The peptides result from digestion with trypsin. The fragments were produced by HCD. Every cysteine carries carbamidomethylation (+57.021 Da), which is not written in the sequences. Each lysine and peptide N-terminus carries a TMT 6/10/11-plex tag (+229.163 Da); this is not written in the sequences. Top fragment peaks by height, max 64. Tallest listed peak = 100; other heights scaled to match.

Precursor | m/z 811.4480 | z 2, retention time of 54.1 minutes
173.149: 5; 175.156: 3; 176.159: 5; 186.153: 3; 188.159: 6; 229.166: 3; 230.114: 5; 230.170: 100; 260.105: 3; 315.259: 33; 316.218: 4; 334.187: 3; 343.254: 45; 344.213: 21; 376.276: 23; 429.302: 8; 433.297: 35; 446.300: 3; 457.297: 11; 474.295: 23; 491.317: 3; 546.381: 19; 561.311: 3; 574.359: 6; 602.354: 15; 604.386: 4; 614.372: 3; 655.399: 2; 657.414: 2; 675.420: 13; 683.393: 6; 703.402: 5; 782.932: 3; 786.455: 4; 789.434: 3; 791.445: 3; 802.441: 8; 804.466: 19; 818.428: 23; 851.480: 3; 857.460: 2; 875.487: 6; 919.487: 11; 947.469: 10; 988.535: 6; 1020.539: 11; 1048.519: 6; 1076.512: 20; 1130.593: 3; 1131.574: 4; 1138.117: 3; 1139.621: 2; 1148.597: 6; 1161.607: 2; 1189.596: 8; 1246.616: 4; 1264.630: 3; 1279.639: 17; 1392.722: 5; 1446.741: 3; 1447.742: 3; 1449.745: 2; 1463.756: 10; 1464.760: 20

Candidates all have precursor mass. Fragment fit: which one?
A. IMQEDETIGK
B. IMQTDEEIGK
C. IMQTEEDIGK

B, IMQTDEEIGK. Ion matches (b and y): 12 for A, 18 for B and 14 for C.

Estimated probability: 99%
Peak identities: {"y1": 376.276, "y2": 433.297, "y3": 546.381, "y4": 675.420, "y5": 804.466, "y6": 919.487, "y7": 1020.539, "y8": 1148.597, "y9": 1279.639, "b1": 343.254, "b2": 474.295, "b3": 602.354, "b4": 703.402, "b5": 818.428, "b6": 947.469, "b7": 1076.512, "b8": 1189.596, "b9": 1246.616, "y4-H2O": 657.414, "y5-H2O": 786.455, "y8-H2O": 1130.593, "y8-NH3": 1131.574, "a1": 315.259, "a2": 446.300, "a3": 574.359, "a7": 1048.519, "a8": 1161.607, "precursor-H2O 2+": 802.441, "QT internal": 230.114, "MQ internal": 260.105, "whole tag": 230.170}